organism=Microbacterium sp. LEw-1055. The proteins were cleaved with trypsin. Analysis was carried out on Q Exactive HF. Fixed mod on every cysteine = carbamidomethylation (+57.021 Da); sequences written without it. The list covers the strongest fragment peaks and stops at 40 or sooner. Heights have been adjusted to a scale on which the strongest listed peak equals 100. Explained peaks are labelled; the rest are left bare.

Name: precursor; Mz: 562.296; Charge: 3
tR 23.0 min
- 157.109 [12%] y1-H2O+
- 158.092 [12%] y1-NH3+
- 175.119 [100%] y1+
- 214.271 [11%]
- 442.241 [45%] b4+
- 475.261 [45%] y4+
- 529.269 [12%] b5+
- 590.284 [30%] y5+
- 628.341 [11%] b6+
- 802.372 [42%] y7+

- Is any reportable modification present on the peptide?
  No, none.

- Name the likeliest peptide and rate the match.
  1. RIGDSVVRPDDAQTR (confidence 99%)

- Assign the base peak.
  m/z 175.119 = y1+; the last residue (R), charge 1+.

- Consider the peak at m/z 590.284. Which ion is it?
  The identity of the m/z 590.284 peak is y5+: the last 5 residues (DAQTR), charge 1+.

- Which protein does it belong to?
  Large ribosomal subunit protein uL30 (rpmD, A0A147F4V7, Microbacterium testaceum), residues 31 to 45.